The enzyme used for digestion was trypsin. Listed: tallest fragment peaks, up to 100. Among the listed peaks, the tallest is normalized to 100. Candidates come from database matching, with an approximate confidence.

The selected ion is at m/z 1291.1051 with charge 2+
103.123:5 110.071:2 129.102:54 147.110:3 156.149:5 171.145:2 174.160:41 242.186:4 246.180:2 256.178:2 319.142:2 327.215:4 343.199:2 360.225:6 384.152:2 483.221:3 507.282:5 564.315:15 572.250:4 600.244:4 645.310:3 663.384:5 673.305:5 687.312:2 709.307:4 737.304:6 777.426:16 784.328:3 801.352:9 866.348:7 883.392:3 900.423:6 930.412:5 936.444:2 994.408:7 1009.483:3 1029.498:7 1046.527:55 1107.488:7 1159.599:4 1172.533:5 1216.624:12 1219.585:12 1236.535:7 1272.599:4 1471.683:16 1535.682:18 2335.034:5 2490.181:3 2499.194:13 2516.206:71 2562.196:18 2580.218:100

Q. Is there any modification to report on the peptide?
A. Affirmative: oxidation on M4.

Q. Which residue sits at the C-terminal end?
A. Lysine [K].

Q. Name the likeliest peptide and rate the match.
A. SVEM[Oxidation]HHEQLEEGLPGDNVGFNVK, probability 0.99

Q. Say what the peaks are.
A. y1 147.110; y2 246.180; y3 360.225; y5 564.315; y6 663.384; y7 777.426; y10 1046.527; y11 1159.599; y12 1216.624; b5 600.244; b6 737.304; b7 866.348; b8 994.408; b9 1107.488; b10 1236.535; b13 1535.682; y1-H2O 129.102; y3-NH3 343.199; y10-NH3 1029.498; b6-CH4SO 673.305; b8-CH4SO 930.412; b10-CH4SO 1172.533; b13-CH4SO 1471.683; a5 572.250; a6 709.307; GFN internal 319.142; PGDN internal 384.152; PGDNV internal 483.221; H immonium 110.071

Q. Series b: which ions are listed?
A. b5, b6, b7, b8, b9, b10 and b13.

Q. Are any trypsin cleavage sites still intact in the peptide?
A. No, none.

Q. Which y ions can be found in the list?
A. y1, y2, y3, y5, y6, y7, y10, y11 and y12.

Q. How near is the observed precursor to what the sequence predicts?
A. Calculated m/z: 1291.1030; error: +1.6 ppm.